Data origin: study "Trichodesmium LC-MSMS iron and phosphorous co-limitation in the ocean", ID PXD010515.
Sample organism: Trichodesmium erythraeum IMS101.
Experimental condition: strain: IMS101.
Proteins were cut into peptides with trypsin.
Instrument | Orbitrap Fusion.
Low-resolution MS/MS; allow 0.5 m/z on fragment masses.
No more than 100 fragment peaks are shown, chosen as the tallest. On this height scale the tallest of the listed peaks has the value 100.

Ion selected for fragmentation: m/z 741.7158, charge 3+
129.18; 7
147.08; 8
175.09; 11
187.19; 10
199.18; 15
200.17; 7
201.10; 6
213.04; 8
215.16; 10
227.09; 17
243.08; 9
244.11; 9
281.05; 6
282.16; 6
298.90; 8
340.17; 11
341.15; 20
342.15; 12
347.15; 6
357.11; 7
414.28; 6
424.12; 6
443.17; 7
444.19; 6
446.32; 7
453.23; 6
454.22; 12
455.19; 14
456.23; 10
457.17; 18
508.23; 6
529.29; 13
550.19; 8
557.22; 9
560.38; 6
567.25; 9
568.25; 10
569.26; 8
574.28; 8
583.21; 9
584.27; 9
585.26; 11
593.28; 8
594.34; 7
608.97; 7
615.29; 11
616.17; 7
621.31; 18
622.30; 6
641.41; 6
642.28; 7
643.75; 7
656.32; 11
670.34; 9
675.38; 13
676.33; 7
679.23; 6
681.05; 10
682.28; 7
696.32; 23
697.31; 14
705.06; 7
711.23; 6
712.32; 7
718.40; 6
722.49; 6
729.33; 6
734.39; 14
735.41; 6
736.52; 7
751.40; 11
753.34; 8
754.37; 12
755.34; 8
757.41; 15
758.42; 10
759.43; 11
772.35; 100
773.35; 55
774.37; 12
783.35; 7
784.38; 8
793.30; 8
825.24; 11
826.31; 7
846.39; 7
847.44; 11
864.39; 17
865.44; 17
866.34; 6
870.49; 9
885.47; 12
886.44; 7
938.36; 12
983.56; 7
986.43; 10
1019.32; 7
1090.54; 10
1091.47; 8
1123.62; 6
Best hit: LPELDQPAPEFTLPTNIGDR, almost certain, 99%
Modified residues: none
Formula: C99H155N25O33
Theoretical neutral mass: 2222.1219 Da
Mass error: +1.6 ppm
Matched intensity: 35%
Cleavages seen: 14 of 19
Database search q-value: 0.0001
Protein match: thioredoxin-dependent peroxiredoxin (Tery_2703, Q111D2)
Measured neutral mass: 2222.126 Da
Stretches of unproven order: L1-E3, P9-E10, N16-I17, G18-D19
Peak labels: y7 (772.35), y7 isotope (773.35), b6 (696.32), b8 (864.39), y6 (675.38), y8 (885.47), y7-H2O (754.37), y1 (175.09), b3 (340.17), b10 (1090.54), b5 (568.25), y9 (986.43), y10++ (567.25), y5-NH3 (557.22), b5-H2O (550.19), y5 (574.28), b10 isotope (1091.47), b7 (793.30), b8-H2O (846.39), y8 isotope (886.44), y6 isotope (676.33), b4 (453.23), y3 (347.15)